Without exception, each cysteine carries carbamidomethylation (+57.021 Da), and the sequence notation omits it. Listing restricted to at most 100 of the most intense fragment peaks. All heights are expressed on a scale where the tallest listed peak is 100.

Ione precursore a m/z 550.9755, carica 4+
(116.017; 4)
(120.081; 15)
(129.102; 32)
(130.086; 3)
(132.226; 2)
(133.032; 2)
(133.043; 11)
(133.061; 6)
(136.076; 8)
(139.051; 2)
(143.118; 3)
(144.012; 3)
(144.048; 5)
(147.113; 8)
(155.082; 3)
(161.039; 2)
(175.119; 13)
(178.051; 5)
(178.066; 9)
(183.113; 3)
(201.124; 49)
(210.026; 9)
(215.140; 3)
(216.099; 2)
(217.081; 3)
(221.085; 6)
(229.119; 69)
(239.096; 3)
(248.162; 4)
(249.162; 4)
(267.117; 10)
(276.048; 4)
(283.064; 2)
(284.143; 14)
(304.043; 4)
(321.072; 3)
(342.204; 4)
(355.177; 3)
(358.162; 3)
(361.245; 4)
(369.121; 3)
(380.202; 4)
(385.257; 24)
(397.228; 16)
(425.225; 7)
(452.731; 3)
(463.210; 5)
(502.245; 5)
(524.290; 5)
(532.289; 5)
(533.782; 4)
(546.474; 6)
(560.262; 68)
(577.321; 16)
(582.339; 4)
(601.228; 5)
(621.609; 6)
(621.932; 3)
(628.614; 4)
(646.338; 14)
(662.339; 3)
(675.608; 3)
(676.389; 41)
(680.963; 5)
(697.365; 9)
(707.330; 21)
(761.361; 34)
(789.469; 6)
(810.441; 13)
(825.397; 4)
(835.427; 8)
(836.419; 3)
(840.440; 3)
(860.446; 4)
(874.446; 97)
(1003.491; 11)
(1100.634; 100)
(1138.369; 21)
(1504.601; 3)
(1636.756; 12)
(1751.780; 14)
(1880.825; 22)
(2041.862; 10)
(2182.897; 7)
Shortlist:
  CCEDGMRDNPMKFPCQR: confident, 99%
Chemical formula: C86H137N29O29S5 | Calculated mass: 2199.8741 Da | Mass error: -0.5 ppm | Bond coverage: 10 of 16 | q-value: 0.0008 | Protein: Complement C3 (C3, Q2UVX4) | Protein positions: 691-707 | Protein's organism: Bos taurus | Precursor neutral mass: 2199.873 Da
Fragment ions:
120.08 → imm F
133.04 → a(1)
175.12 → y(1)
321.07 → b(2)
355.18 → y(8)^3+
463.21 → y(3)
546.47 → parent-H2O^4+
560.26 → y(4)
680.96 → y(16)^3+
707.33 → y(5)
835.43 → y(6)
1138.37 → b(9)
1636.76 → y(13)
1751.78 → y(14)
1880.83 → y(15)

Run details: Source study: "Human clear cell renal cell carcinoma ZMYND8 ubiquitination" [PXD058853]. Biological source: Homo sapiens. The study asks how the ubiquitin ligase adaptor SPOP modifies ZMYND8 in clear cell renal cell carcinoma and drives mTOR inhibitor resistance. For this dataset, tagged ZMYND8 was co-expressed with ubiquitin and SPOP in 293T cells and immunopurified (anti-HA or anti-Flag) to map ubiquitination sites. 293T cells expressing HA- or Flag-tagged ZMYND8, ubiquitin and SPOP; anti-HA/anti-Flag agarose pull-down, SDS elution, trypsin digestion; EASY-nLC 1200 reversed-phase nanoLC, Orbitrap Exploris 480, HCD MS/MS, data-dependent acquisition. The peptides come from proteins digested with trypsin. These are deconvoluted peaks, so an ion of higher charge, the precursor included, can appear at its 1+ m/z.